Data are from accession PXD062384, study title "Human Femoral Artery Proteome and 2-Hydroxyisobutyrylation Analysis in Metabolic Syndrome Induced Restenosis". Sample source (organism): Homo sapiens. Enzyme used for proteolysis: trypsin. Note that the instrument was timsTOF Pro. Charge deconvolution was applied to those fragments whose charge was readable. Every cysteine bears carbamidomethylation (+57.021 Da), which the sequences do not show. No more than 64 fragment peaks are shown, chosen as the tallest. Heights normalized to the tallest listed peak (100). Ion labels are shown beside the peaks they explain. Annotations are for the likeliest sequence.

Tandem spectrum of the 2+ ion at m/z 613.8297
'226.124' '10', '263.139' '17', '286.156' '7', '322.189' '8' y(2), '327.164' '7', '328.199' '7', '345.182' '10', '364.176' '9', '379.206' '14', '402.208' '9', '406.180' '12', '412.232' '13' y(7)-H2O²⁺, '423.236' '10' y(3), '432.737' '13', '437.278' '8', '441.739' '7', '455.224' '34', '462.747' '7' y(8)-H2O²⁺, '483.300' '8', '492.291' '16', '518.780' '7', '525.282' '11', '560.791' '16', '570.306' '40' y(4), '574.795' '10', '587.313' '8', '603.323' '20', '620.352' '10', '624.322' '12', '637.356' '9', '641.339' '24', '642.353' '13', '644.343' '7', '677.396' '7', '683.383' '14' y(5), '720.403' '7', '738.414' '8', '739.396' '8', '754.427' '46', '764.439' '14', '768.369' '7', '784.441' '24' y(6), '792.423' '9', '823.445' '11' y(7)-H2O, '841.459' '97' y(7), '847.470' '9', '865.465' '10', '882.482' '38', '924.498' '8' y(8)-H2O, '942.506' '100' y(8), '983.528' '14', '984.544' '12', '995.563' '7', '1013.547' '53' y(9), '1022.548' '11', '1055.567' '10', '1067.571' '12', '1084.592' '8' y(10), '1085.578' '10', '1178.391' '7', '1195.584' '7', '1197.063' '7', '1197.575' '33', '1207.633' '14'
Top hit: AAAATGTIFTFR 99%
Modifications: none
Chemical formula: C56H87N15O16
Precursor error: -0.5 ppm
Bond coverage: 9 of 11
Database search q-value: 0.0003
Protein: Plasma serine protease inhibitor (SERPINA5, P05154)
Residues: 362-373
Order not fixed by the main ion series: F11-R12